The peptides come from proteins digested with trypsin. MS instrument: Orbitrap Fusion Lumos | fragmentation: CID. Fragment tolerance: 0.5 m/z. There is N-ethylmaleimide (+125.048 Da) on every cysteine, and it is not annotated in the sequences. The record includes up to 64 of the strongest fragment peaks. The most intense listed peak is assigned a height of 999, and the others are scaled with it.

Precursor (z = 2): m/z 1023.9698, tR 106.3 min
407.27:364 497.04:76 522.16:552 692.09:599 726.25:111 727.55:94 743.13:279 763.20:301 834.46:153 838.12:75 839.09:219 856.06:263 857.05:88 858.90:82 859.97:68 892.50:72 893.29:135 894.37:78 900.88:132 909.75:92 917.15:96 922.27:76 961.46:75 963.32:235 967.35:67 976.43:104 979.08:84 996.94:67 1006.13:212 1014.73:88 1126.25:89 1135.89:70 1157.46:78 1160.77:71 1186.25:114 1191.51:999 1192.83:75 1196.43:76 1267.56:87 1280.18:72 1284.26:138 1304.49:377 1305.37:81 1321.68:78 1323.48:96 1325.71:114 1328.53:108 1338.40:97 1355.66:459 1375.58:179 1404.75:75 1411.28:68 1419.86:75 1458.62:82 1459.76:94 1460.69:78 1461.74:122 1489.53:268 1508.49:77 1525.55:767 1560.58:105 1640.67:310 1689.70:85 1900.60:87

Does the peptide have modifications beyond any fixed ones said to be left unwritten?
Negative.

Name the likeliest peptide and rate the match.
  DIEEANAICEAAGLDPYK, 99%

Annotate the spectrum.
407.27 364 y3
497.04 76 none
522.16 552 y4
692.09 599 y6
726.25 111 b7-NH3
727.55 94 none
743.13 279 b7
763.20 301 y7
834.46 153 y8
838.12 75 b8-H2O
839.09 219 b8-NH3
856.06 263 b8
857.05 88 b8 M+1
858.90 82 none
859.97 68 none
892.50 72 none
893.29 135 none
894.37 78 none
900.88 132 y16-H2O^2+
909.75 92 y16^2+
917.15 96 none
922.27 76 none
961.46 75 none
963.32 235 y9
967.35 67 none
976.43 104 none
979.08 84 none
996.94 67 none
1006.13 212 none
1014.73 88 precursor-H2O^2+
1126.25 89 none
1135.89 70 none
1157.46 78 none
1160.77 71 none
1186.25 114 none
1191.51 999 y10
1192.83 75 none
1196.43 76 b10-NH3
1267.56 87 none
1280.18 72 none
1284.26 138 b11
1304.49 377 y11
1305.37 81 y11 M+1
1321.68 78 none
1323.48 96 none
1325.71 114 none
1328.53 108 none
1338.40 97 b12-NH3
1355.66 459 b12
1375.58 179 y12
1404.75 75 none
1411.28 68 none
1419.86 75 none
1458.62 82 none
1459.76 94 none
1460.69 78 none
1461.74 122 none
1489.53 268 y13
1508.49 77 b14-NH3
1525.55 767 b14
1560.58 105 y14
1640.67 310 b15
1689.70 85 y15
1900.60 87 b17